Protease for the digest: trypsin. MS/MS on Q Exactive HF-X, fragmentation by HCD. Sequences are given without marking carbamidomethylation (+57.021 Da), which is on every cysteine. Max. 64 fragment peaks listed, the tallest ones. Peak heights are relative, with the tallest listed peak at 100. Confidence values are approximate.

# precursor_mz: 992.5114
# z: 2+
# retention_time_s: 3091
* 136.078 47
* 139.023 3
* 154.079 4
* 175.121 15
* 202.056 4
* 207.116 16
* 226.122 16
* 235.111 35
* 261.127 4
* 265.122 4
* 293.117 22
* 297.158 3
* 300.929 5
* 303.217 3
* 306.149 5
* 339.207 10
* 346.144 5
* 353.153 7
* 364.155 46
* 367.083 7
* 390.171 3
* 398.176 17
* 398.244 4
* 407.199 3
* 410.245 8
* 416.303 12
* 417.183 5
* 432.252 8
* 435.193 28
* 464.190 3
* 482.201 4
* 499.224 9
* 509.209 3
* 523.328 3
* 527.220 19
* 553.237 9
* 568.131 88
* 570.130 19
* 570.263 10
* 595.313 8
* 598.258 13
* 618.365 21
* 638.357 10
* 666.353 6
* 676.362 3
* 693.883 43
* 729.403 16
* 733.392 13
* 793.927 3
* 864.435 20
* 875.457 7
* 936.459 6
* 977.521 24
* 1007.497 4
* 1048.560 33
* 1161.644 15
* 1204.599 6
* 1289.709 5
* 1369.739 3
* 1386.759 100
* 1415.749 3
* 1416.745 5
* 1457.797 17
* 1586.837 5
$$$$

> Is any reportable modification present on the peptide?
No, there is none to report.

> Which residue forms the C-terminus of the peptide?
R, arginine.

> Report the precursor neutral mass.
Neutral mass = 2 × (m/z − 1.00728) = 1983.008 Da.

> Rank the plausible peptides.
1. YAYEAPQLALMDSDLKR - 0.99

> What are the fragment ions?
Y immonium at 136.078, y1 at 175.121, a2 at 207.116, internal PQ at 226.122, b2 at 235.111, internal YE-CO at 265.122, internal YE at 293.117, internal APQ at 297.158, y2 at 303.217, internal PQL at 339.207, internal AYE-H2O at 346.144, internal AYE at 364.155, b3 at 398.176, internal APQL at 410.245, y3 at 416.303, internal AYEA at 435.193, a4 at 499.224, b4-H2O at 509.209, internal PQLAL at 523.328, b4 at 527.220, a5 at 570.263, b5 at 598.258, y5 at 618.365, y12++ at 693.883, y13++ at 729.403, y6 at 733.392, y14++ at 793.927, y7 at 864.435, y15++ at 875.457, b8 at 936.459, y8 at 977.521, b9 at 1007.497, y9 at 1048.560, y10 at 1161.644, y11 at 1289.709, y12-NH3 at 1369.739, y12 at 1386.759, y13 at 1457.797, y14 at 1586.837

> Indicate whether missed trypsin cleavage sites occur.
1 found, after K16.

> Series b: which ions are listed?
b2, b3, b4, b5, b8 and b9.

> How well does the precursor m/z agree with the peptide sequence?
Error in ppm: +15.7 (calculated m/z 992.4959).